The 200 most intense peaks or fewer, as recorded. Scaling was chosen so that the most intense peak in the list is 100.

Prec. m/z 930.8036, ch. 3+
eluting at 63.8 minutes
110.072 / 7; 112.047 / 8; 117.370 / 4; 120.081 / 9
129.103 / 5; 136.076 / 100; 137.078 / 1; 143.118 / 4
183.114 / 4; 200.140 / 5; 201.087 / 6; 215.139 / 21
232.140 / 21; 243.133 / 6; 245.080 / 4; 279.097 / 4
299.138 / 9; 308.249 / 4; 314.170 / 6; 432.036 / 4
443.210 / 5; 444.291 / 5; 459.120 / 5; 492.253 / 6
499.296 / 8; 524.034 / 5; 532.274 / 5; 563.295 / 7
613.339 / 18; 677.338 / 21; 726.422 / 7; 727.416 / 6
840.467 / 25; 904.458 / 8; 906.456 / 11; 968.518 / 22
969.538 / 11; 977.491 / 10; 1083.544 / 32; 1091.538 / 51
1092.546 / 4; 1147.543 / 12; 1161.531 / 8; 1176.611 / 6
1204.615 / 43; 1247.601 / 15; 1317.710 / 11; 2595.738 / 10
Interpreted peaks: -
Candidate: unidentified

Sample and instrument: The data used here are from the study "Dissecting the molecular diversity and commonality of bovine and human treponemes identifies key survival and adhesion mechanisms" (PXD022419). Experimental condition: organism: Treponema pedis; material: cell pellet. The digesting enzyme was trypsin. Instrument | Q Exactive.